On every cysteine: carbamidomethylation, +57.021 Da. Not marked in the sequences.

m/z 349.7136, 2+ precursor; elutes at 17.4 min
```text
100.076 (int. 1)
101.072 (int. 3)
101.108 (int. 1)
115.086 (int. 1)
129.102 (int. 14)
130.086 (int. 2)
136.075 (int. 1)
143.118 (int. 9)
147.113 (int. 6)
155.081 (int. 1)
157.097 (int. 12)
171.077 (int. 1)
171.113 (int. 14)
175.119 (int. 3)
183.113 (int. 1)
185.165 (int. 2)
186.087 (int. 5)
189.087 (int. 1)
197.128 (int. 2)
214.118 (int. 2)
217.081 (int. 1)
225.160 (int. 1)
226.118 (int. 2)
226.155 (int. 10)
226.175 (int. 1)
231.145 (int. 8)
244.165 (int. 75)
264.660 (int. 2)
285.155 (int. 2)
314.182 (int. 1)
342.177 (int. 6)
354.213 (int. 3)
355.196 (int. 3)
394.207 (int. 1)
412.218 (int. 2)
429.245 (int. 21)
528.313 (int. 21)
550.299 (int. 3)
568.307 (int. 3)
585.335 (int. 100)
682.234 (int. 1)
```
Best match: IGVGQPK 99%
Chemical formula: C31H55N9O9
Error: +0.5 ppm
Bonds covered: 5 of 6
What each peak is:
m/z 101.072: Imm-Q
m/z 101.108: Imm-K
m/z 129.102: y1-H2O
m/z 130.086: y1-NH3
m/z 143.118: a2
m/z 147.113: y1
m/z 157.097: int. GV
m/z 171.113: b2
m/z 186.087: int. GQ
m/z 214.118: int. GVG
m/z 226.118: int. QP
m/z 226.155: y2-H2O
m/z 244.165: y2
m/z 264.660: y5^2
m/z 285.155: int. VGQ
m/z 342.177: int. GVGQ
m/z 354.213: y3-H2O
m/z 355.196: y3-NH3
m/z 412.218: y4-NH3
m/z 429.245: y4
m/z 528.313: y5
m/z 568.307: y6-NH3
m/z 585.335: y6

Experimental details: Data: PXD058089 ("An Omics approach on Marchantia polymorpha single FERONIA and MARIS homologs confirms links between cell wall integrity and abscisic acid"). Derived from Marchantia polymorpha. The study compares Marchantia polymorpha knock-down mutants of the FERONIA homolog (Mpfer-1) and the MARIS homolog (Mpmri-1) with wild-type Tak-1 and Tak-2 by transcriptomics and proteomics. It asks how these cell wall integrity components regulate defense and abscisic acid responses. Conditions of this sample: run type: fraction series; material: thallus with rhizoids; pooled conditions: Tak-1, Tak-2, Mpfer-1, Mpmri-1; extract: strong cation exchange fractionation; fraction: SCX fraction 5. Protein cleavage by trypsin. Fragmentation by HCD; spectra measured on Q Exactive Plus.